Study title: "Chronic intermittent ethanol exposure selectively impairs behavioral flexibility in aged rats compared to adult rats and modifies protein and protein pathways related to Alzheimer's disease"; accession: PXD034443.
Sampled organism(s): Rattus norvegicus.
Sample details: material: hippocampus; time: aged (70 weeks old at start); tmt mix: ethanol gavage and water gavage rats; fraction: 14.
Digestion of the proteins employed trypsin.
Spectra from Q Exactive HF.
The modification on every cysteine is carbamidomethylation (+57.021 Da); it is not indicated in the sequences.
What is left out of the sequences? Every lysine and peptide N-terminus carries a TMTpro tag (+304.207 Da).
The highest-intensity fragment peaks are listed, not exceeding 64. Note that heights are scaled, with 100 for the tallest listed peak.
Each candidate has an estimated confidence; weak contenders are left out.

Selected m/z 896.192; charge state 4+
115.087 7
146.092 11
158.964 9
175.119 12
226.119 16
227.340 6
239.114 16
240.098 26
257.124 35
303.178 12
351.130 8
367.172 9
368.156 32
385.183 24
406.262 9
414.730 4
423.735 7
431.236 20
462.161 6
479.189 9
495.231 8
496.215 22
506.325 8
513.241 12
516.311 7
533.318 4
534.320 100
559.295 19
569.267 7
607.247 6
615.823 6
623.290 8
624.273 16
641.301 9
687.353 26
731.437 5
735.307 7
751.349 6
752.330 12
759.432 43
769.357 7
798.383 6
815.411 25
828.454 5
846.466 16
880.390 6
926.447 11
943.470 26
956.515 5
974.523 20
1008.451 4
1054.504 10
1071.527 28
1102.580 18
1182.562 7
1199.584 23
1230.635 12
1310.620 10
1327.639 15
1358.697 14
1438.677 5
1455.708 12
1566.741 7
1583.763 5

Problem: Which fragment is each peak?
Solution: 175.119 = y1, 226.119 = int(QP), 257.124 = int(QQ), 303.178 = y2, 385.183 = int(QQQ), 406.262 = b1, 431.236 = y3, 506.325 = a2, 513.241 = int(QQQQ), 516.311 = b2-18, 534.320 = b2, 559.295 = y4, 569.267 = int(PQSQQ), 687.353 = y5, 731.437 = a4, 759.432 = b4, 798.383 = y6-17, 815.411 = y6, 828.454 = b5-18, 846.466 = b5, 926.447 = y7-17, 943.470 = y7, 956.515 = b6-18, 974.523 = b6, 1054.504 = y8-17, 1071.527 = y8, 1102.580 = b7, 1182.562 = y9-17, 1199.584 = y9, 1230.635 = b8, 1310.620 = y10-17, 1327.639 = y10, 1358.697 = b9, 1438.677 = y11-17, 1455.708 = y11, 1566.741 = y12-17, 1583.763 = y12

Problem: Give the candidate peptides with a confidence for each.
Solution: TQPQSQQQQQQQQQQQQQQQQQQQQR
Assignment confidence: 0.99

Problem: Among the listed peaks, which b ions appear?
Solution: b1, b2, b4, b5, b6, b7, b8 and b9.

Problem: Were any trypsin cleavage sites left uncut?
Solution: Missed cleavages: none.

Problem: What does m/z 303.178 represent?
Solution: The ion y2 accounts for m/z 303.178: the last 2 residues (QR), charge 1+.

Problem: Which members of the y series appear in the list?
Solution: y1, y2, y3, y4, y5, y6, y7, y8, y9, y10, y11 and y12.